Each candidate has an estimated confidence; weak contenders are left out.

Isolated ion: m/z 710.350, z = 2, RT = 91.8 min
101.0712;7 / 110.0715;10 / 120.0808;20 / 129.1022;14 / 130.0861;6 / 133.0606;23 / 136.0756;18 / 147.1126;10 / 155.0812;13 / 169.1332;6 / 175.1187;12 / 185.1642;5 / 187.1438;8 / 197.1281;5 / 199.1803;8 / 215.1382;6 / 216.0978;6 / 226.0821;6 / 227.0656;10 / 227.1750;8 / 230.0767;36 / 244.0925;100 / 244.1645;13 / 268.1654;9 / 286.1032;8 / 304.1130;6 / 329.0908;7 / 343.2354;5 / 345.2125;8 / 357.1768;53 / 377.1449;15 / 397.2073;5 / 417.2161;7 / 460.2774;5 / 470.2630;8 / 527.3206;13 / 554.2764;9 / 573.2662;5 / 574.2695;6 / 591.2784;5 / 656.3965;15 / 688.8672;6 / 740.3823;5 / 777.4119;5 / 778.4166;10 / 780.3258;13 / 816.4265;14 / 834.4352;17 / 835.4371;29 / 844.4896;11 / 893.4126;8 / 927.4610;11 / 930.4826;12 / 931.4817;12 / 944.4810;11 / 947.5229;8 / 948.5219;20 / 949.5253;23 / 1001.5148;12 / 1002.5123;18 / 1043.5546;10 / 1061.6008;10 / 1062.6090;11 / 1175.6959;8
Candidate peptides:
  DNFVQC(+57.02)PVEALK	very high, 99%
Chemical formula: C62H98N16O20S
Explained intensity: 21%
Cleavages seen: 7 of 11
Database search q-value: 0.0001
Protein: Nocturnin (Noct, O35710)
Taxon: Mus musculus
Measured neutral mass: 1418.685 Da
Residues the ladder does not order: D1-N2, P7-V8, E9-L11
Ions assigned: b_2 (230.08); Imm-F (120.08); b_3 (377.14); y_6 (656.40); y_7 (816.43); y_1-H2O (129.10); y_8-NH3 (927.46); y_8 (944.48); y_1 (147.11); y_9 (1043.55); Imm-Q (101.07); y_1-NH3 (130.09); y_4 (460.28)

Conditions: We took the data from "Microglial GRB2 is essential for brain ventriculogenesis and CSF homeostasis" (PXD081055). Taxon: Mus musculus. The protease here was trypsin. Spectra from Q Exactive Plus, fragmentation method HCD.